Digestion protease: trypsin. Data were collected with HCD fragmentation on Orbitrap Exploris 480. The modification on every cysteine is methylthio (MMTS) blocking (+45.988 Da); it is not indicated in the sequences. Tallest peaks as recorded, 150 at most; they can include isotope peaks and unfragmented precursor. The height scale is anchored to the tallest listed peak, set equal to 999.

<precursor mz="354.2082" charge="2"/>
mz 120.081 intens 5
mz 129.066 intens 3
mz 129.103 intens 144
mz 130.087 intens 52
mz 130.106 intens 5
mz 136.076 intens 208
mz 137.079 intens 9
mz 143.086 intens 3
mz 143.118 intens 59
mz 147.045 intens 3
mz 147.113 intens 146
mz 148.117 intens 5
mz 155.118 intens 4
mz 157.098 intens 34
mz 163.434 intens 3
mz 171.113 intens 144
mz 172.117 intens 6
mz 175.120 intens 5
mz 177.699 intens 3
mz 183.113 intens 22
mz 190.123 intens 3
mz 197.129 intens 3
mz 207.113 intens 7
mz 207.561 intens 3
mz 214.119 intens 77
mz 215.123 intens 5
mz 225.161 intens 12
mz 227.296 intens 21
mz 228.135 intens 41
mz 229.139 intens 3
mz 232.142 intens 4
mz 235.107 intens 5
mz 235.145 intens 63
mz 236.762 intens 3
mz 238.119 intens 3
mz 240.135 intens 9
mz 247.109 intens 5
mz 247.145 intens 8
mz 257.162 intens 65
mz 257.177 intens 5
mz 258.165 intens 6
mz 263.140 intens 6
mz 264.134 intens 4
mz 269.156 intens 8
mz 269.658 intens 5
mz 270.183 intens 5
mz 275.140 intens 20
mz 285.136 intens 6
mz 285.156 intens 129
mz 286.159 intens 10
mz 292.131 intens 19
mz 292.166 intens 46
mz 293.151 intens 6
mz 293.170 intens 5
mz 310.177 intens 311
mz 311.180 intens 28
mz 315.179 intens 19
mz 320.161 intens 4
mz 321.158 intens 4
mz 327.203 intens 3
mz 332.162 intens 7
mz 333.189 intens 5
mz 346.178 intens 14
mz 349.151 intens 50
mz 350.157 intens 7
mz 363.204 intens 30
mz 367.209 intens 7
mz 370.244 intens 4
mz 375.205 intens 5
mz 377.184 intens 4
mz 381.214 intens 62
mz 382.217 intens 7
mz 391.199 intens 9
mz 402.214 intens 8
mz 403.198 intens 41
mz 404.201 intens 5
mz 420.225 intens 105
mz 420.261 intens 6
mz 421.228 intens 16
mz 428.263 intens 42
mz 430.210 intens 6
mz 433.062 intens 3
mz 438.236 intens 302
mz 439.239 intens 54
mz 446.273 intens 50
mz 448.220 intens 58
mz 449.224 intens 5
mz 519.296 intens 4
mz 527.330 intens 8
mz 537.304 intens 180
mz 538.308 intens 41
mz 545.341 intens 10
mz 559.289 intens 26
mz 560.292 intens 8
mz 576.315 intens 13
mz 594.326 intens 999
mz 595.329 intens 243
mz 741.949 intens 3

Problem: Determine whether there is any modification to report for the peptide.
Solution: No.

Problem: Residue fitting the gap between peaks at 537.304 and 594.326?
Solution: The residue matching the gap of 57.022 is glycine (G), residue mass 57.021.

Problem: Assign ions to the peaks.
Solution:
* 129.066 = int(GA)
* 129.103 = y1-H2O
* 130.087 = y1-NH3
* 130.106 = y1-H2O+i
* 136.076 = Y immonium
* 137.079 = Y immonium+i
* 143.118 = a2
* 147.113 = y1
* 148.117 = y1+i
* 157.098 = int(GV)
* 171.113 = b2
* 172.117 = b2+i
* 207.113 = int(AY-CO)
* 214.119 = int(GVG)
* 215.123 = int(GVG)+i
* 228.135 = int(VGA)
* 229.139 = int(VGA)+i
* 235.107 = int(AY)
* 269.156 = y5^2
* 269.658 = y5^2+i
* 270.183 = b3
* 285.156 = int(GVGA)
* 286.159 = int(GVGA)+i
* 292.131 = int(GAY)
* 292.166 = y2-H2O
* 293.151 = y2-NH3
* 293.170 = y2-H2O+i
* 310.177 = y2
* 311.180 = y2+i
* 327.203 = b4
* 363.204 = y3-H2O
* 381.214 = y3
* 382.217 = y3+i
* 391.199 = int(VGAY)
* 420.225 = y4-H2O
* 421.228 = y4-H2O+i
* 438.236 = y4
* 439.239 = y4+i
* 537.304 = y5
* 538.308 = y5+i
* 594.326 = y6
* 595.329 = y6+i

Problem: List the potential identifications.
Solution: IGVGAYK [very strong]

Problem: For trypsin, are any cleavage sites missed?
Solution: None.

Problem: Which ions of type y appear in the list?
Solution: y1, y2, y3, y4, y5 and y6.

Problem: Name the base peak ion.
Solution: The ion y6 accounts for m/z 594.326: the last 6 residues (GVGAYK), charge 1+.